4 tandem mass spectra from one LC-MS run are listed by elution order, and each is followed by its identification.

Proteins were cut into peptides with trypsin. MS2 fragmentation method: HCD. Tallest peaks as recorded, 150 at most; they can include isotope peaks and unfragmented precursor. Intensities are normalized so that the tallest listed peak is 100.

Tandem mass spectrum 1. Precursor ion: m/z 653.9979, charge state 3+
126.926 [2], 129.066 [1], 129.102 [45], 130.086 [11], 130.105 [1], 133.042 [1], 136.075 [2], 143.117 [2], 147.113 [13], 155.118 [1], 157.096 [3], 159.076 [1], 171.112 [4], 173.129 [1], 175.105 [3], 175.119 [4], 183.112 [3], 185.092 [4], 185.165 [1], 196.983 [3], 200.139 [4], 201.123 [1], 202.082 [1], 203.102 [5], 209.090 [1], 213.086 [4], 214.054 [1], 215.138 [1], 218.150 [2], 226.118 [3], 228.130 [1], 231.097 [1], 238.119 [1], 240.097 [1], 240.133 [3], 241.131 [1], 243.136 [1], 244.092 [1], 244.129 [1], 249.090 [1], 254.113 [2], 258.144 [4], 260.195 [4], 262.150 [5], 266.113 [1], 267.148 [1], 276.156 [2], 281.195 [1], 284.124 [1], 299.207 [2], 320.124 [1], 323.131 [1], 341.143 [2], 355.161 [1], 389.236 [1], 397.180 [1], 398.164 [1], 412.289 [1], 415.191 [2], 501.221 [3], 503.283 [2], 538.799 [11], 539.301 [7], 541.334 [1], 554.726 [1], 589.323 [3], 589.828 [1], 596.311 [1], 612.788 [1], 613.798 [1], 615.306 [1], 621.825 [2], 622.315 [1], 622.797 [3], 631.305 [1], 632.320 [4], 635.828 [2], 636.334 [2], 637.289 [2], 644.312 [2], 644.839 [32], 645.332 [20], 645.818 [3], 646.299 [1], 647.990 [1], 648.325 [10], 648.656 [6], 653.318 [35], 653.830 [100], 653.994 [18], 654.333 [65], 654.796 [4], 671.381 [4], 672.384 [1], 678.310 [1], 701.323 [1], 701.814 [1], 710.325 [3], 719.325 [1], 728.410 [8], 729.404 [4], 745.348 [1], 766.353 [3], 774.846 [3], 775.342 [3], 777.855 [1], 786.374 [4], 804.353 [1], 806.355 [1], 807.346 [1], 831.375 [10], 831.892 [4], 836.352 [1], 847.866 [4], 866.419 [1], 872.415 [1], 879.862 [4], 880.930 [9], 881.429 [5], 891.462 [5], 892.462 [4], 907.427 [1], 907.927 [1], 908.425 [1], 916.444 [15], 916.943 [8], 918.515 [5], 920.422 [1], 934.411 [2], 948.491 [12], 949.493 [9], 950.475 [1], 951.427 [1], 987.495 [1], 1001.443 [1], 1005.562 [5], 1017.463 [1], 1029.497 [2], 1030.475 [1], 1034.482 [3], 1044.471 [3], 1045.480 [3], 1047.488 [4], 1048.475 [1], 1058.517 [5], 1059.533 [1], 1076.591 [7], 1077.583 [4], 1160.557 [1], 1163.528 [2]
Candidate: KAVLEQQEC[Carbamidomethyl]NKNEIEK 0.99
Fragment matches: 129.102 is y1-H2O, 130.086 is y1-NH3, 130.105 is y1-H2O M+1, 133.042 is imm(C(cam)), 147.113 is y1, 183.112 is b2-NH3, 200.139 is b2, 258.144 is y2-H2O, 276.156 is y2, 281.195 is b3-H2O, 299.207 is b3, 389.236 is y3, 412.289 is b4, 541.334 is b5, 615.306 is y5-NH3, 632.320 is y5, 637.289 is y10-H2O²⁺, 646.299 is y10²⁺, 647.990 is p-H2O³⁺, 648.325 is p-NH3³⁺, 648.656 is p-NH3³⁺ M+1, 653.994 is p³⁺, 701.323 is y11-H2O²⁺, 701.814 is y11-NH3²⁺, 710.325 is y11²⁺, 766.353 is y12-NH3²⁺, 774.846 is y12²⁺, 775.342 is y12²⁺ M+1, 777.855 is b13-NH3²⁺, 786.374 is b13²⁺, 831.375 is y13²⁺, 872.415 is y14-NH3²⁺, 880.930 is y14²⁺, 881.429 is y14²⁺ M+1, 907.427 is b15²⁺, 907.927 is y15-NH3²⁺, 908.425 is y15-NH3²⁺ M+1, 916.444 is y15²⁺, 916.943 is y15²⁺ M+1, 1017.463 is y8-NH3, 1034.482 is y8, 1163.528 is y9

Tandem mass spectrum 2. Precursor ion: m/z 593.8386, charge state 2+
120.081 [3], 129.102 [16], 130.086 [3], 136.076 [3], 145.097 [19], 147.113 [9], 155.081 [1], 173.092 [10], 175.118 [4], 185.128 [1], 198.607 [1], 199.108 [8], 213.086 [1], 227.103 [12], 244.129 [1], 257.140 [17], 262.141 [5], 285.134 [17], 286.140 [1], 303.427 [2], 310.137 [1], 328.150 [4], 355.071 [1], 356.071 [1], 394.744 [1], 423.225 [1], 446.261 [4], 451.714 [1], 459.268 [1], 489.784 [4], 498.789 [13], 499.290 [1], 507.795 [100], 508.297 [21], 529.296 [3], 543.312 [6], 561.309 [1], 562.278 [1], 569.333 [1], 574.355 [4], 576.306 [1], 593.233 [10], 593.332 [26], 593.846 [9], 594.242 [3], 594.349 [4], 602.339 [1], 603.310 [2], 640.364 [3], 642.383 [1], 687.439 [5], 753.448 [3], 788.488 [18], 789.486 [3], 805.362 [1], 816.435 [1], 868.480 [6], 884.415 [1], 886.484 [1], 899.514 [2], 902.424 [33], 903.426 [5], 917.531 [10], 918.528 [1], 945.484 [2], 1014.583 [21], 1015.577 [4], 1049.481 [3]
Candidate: TAPETLKAIDK 0.99
Fragment matches: 129.102 is y1-H2O, 130.086 is y1-NH3, 145.097 is a2, 147.113 is y1, 155.081 is b2-H2O, 173.092 is b2, 185.128 is internal AI, 199.108 is internal PE-CO, 227.103 is internal PE, 244.129 is y2-H2O, 262.141 is y2, 328.150 is internal PET, 394.744 is y7²⁺, 446.261 is y4, 459.268 is y8²⁺, 498.789 is y9-H2O²⁺, 499.290 is y9-H2O²⁺ M+1, 507.795 is y9²⁺, 508.297 is y9²⁺ M+1, 543.312 is y10²⁺, 569.333 is internal PETLK, 574.355 is y5, 640.364 is internal PETLKA, 687.439 is y6, 788.488 is y7, 789.486 is y7 M+1, 899.514 is y8-H2O, 917.531 is y8, 918.528 is y8 M+1, 1014.583 is y9

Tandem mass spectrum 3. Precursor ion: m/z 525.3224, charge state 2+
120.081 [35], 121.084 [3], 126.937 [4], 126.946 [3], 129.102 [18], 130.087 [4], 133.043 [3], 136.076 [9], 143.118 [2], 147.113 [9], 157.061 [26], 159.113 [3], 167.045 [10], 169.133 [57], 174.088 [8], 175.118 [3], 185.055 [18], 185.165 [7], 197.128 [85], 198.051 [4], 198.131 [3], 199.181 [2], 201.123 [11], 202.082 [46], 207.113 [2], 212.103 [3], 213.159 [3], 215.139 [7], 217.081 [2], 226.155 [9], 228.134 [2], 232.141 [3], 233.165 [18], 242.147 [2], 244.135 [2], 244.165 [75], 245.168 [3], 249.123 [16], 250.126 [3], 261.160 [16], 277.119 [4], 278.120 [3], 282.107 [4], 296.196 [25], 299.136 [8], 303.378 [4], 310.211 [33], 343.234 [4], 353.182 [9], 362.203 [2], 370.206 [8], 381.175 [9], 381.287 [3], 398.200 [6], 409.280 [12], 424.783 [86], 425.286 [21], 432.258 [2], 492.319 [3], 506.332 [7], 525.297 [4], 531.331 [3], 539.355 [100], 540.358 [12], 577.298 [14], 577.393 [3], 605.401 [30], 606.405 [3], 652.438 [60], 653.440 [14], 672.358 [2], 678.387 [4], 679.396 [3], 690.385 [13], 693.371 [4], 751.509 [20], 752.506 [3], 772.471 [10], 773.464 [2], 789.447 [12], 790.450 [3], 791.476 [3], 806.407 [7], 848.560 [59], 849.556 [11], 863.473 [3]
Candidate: SNPVIPVVPK 0.99
Fragment matches: 129.102 is y1-H2O, 130.087 is y1-NH3, 147.113 is y1, 169.133 is internal PV-CO, 174.088 is a2, 185.055 is b2-NH3, 185.165 is internal VI-CO, 197.128 is internal PV, 198.131 is internal PV M+1, 202.082 is b2, 212.103 is internal NP, 213.159 is internal VI, 226.155 is y2-H2O, 244.165 is y2, 245.168 is y2 M+1, 282.107 is b3-NH3, 296.196 is internal PVV, 299.136 is b3, 310.211 is internal PVI, 343.234 is y3, 370.206 is a4, 381.175 is b4-NH3, 398.200 is b4, 409.280 is internal VIPV, 424.783 is y8²⁺, 425.286 is y8²⁺ M+1, 506.332 is internal PVIPV, 539.355 is y5, 540.358 is y5 M+1, 605.401 is internal PVIPVV, 606.405 is internal PVIPVV M+1, 652.438 is y6, 653.440 is y6 M+1, 690.385 is b7-NH3, 751.509 is y7, 752.506 is y7 M+1, 789.447 is b8-NH3, 790.450 is b8-NH3 M+1, 848.560 is y8, 849.556 is y8 M+1

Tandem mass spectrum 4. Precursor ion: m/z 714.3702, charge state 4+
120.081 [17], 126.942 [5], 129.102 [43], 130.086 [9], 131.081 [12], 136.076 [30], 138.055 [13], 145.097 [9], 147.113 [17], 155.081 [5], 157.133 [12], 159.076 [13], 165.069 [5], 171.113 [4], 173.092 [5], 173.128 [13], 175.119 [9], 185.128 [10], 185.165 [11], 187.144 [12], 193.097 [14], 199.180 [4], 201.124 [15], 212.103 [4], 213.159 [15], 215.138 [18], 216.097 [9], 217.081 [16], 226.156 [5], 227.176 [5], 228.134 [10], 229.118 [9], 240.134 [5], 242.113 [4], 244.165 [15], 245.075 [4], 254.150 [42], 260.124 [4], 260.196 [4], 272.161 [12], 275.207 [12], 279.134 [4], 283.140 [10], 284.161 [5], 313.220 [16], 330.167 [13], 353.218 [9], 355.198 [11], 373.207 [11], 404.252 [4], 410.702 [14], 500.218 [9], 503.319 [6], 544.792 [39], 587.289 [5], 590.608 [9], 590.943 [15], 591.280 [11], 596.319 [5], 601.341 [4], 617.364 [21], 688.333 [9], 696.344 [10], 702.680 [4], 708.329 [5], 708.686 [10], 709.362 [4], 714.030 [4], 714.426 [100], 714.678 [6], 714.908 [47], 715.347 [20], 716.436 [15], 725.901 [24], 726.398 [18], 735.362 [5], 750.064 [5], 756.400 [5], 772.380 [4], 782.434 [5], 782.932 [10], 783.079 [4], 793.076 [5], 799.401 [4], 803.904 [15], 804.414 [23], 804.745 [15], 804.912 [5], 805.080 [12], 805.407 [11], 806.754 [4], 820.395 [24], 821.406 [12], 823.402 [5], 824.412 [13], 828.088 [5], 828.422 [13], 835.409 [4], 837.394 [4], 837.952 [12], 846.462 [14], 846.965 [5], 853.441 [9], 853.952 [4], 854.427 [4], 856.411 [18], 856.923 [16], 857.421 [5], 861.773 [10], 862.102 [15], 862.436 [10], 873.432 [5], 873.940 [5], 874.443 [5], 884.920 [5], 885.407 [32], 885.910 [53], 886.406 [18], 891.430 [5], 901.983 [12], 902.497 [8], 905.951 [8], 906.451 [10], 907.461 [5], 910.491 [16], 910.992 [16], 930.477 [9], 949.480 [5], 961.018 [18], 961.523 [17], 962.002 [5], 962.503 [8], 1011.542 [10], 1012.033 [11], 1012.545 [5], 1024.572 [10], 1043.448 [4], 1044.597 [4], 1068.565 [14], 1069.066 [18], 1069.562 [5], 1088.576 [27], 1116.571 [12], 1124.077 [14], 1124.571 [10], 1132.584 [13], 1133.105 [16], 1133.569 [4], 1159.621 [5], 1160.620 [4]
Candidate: ASITAM[Oxidation]QNTTQQIYKDQSLVNVEKK 0.99
Fragment matches: 129.102 is y1-H2O, 130.086 is y1-NH3, 131.081 is a2, 136.076 is imm(Y), 147.113 is y1, 159.076 is b2, 244.165 is a3, 254.150 is b3-H2O, 272.161 is b3, 275.207 is y2, 355.198 is b4-H2O, 373.207 is b4, 404.252 is y3, 503.319 is y4, 617.364 is y5, 716.436 is y6, 725.901 is y12²⁺, 726.398 is y12²⁺ M+1, 782.434 is y13²⁺, 804.414 is y20³⁺, 804.745 is y20³⁺ M+1, 805.080 is y20³⁺ M+2, 828.088 is y21³⁺, 828.422 is y21³⁺ M+1, 837.952 is y14-NH3²⁺, 846.462 is y14²⁺, 846.965 is y14²⁺ M+1, 861.773 is y22³⁺, 862.102 is y22³⁺ M+1, 862.436 is y22³⁺ M+2, 901.983 is y15-NH3²⁺, 905.951 is b16²⁺, 906.451 is b16²⁺ M+1, 910.491 is y15²⁺, 910.992 is y15²⁺ M+1, 961.018 is y16²⁺, 961.523 is y16²⁺ M+1, 1011.542 is y17²⁺, 1044.597 is y9, 1068.565 is y18²⁺, 1069.066 is y18²⁺ M+1, 1069.562 is y18²⁺ M+2, 1124.077 is y19-NH3²⁺, 1124.571 is y19-NH3²⁺ M+1, 1132.584 is y19²⁺, 1159.621 is y10, 1160.620 is y10 M+1